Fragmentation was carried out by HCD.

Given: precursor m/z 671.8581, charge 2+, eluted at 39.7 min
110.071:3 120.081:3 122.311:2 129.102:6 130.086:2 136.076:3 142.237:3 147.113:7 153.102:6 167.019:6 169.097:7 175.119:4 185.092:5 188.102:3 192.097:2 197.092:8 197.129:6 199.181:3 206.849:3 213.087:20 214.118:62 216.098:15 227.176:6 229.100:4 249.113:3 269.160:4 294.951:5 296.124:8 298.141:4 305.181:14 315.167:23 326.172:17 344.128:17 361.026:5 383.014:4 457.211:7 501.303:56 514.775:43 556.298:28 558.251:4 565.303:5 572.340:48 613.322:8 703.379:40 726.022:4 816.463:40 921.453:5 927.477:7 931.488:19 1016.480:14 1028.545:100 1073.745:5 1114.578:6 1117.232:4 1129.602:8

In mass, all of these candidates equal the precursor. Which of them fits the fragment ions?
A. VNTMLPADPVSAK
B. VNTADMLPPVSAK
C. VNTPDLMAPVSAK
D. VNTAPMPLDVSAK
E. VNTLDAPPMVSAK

Candidate C, VNTPDLMAPVSAK. Matching b and y ions: 9 for A, 9 for B, 13 for C, 8 for D and 8 for E.

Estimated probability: 99%
What each peak is: 147.113 is y1, 305.181 is y3, 501.303 is y5, 572.340 is y6, 703.379 is y7, 816.463 is y8, 931.488 is y9, 1028.545 is y10, 514.775 is y10^2+, 1129.602 is y11, 565.303 is y11^2+, 214.118 is b2, 315.167 is b3, 129.102 is y1-H2O, 130.086 is y1-NH3, 556.298 is y11-H2O^2+, 197.092 is b2-NH3, 298.141 is b3-NH3, 921.453 is b9-H2O, 169.097 is int(AP), 185.092 is int(PD-CO), 188.102 is int(NT-CO), 197.129 is int(PV), 213.087 is int(PD), 216.098 is int(NT), 326.172 is int(PDL), 457.211 is int(PDLM)